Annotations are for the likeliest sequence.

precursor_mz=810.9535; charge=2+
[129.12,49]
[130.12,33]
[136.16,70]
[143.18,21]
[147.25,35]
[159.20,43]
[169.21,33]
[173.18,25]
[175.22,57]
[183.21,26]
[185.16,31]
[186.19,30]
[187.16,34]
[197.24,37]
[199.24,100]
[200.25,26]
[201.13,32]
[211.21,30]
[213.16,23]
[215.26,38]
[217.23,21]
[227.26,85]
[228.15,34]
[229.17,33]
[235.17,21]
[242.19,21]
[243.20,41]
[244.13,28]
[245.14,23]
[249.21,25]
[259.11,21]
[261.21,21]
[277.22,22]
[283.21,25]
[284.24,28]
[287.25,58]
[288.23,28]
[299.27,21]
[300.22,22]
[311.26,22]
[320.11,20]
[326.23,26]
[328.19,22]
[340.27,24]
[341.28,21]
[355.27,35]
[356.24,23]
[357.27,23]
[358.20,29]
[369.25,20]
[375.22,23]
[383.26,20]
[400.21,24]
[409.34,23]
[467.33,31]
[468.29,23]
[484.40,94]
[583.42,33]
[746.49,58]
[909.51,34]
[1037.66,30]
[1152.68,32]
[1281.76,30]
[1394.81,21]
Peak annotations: 199.24 a(2), 484.40 y(4), 227.26 b(2), 136.16 Imm-Y, 746.49 y(6), 175.22 y(1), 909.51 y(7), 583.42 y(5), 1152.68 y(9), 467.33 y(4)-NH3, 1037.66 y(8), 1281.76 y(10), 288.23 y(2), 340.27 b(3), 1394.81 y(11), 369.25 y(3)-H2O
Call: LLLEDQYYVPVLR
Posterior probability: 99%
Modified residues: none
Mass error: +0.1 ppm
Share of listed intensity explained: 36%
Backbone bonds with an ion: 10 of 12
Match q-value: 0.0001
Protein: Ankyrin repeat and LEM domain-containing protein 2 isoform X1 (100577386, A0A7M7GXJ2)
Taxon: Apis mellifera

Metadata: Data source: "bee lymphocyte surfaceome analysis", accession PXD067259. The sample was sourced from Apis mellifera. Hemolymph hemocytes pelleted, washed with EDTA-DPBS or EDTA-ABC, cell-surface shaving with trypsin 1 h at 37°C, supernatant further digested 16 h, Omix tip cleanup; nano LC (uPAC column) on Orbitrap Exploris 240, 60 min DDA shotgun. Sample details: material: hemocytes; extract: cell-surface tryptic shaving peptides. Cleaved with trypsin. Instrument: Orbitrap Exploris 240 (fragmentation by HCD). Expect fragment mass errors of up to 0.5 m/z.